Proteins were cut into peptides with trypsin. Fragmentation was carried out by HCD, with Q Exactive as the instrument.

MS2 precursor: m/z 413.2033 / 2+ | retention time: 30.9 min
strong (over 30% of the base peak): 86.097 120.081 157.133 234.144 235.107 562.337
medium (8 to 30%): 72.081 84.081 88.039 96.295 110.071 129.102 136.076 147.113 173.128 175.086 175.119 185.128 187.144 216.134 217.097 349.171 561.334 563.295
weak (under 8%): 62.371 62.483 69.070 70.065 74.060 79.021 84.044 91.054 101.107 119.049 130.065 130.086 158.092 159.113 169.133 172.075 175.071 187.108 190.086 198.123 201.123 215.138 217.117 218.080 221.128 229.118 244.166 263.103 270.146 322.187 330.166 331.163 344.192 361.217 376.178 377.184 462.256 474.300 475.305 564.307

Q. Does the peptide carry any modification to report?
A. No, none to report.

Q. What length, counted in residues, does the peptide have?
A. Residues: 7.

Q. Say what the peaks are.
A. y1 147.11, y2 234.14, y3 349.17, y4 462.26, b2 263.10, y1-H2O 129.10, y1-NH3 130.09, y2-H2O 216.13, y2-NH3 217.12, y3-H2O 331.16, a1 88.04, a2 235.11, int(TI-CO) 187.14, int(ID-CO) 201.12, int(TI) 215.14, int(ID) 229.12, int(TID) 330.17, imm. T 74.06, imm. K-NH3 84.08, imm. L/I 86.10, imm. K 101.11, imm. F 120.08

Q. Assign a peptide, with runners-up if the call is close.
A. DFTIDSK
Confidence: confident, 99%
Alternative assignments: none

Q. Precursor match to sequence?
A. The calculated m/z is 413.2031, so the error is +0.5 ppm.